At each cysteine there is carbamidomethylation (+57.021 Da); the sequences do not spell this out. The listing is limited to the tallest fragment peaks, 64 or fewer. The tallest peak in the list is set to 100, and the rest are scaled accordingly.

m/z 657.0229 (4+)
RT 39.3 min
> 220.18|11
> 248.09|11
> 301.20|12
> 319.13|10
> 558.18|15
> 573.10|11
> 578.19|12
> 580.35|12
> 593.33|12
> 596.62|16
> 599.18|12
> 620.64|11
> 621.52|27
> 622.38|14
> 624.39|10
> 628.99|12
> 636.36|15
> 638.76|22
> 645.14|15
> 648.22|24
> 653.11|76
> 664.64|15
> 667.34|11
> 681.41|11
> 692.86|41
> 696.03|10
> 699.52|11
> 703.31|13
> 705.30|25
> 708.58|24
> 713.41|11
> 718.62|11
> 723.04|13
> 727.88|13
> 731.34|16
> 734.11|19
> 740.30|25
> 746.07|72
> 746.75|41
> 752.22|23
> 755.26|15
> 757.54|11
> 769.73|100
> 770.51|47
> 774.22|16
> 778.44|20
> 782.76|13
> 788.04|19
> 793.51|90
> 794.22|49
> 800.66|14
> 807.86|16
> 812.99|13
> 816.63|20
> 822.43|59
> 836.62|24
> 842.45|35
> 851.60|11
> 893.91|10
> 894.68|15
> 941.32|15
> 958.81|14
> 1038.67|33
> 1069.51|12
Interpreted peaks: 705.30 is y5; 842.45 is y6 +H; 941.32 is y7 +V; 1069.51 is y8 +Q; 708.58 is y11++ +SMQ; 807.86 is y13++ +KA; 836.62 is y14++ +G; 558.18 is y14+++; 893.91 is y15++ +D; 958.81 is y16++ +E; 1038.67 is y17++ +C; 692.86 is y17+++; 746.07 is y18+++ +C; 793.51 is y20+++ +AA; 822.43 is y21+++ +S; 248.09 is b2 +CS; 319.13 is b3 +A; 596.62 is y15+++ or b11-H2O++; 769.73 is y19+++ or b14-H2O++
Plausible peptides:
1. CSAACCEDGKASMQQVHQCIER: 99%
Modifications: only the fixed ones
Calculated monoisotopic mass: 2624.0658 Da
Error: -1.3 ppm
Explained intensity: 43%
Bonds covered: 14 of 21
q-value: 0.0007
Neutral mass: 2624.062 Da

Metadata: The sample is from Pogona vitticeps. Peptides were generated by digestion with trypsin. MS used: Orbitrap Fusion Lumos. Fragment masses are of low resolution, good to about 0.5 m/z.